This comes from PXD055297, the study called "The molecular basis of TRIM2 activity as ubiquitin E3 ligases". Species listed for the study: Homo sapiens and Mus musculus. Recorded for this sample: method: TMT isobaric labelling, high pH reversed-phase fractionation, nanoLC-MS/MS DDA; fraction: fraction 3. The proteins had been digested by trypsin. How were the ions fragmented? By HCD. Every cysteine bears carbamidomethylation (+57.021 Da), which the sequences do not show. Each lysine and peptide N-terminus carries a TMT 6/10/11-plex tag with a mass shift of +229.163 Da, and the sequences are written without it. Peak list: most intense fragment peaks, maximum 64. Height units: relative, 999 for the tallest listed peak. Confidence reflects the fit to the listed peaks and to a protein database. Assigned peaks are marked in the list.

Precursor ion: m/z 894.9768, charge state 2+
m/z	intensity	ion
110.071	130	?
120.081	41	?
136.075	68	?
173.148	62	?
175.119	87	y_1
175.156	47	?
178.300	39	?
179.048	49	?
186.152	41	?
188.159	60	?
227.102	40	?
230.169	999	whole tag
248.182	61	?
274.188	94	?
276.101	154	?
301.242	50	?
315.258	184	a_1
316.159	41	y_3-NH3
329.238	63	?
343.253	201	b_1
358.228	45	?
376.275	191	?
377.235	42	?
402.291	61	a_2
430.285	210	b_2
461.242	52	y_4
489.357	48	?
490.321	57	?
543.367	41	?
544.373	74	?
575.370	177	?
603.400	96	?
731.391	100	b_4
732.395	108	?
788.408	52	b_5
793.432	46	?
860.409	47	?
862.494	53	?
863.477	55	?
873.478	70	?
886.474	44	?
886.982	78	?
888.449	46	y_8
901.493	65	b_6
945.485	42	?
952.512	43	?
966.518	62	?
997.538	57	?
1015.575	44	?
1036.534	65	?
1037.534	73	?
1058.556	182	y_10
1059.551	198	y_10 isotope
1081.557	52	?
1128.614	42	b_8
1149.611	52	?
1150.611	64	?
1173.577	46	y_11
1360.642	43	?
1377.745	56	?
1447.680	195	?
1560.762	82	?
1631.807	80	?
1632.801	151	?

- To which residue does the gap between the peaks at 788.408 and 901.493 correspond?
  Observed 113.085, residue mass 113.084, matched to leucine or isoleucine (L/I).

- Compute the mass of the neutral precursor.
  The m/z less the proton mass (1.00728), all multiplied by 2, is 1787.939 Da.

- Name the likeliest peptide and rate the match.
  ISWDGILNAEQTGR - 99%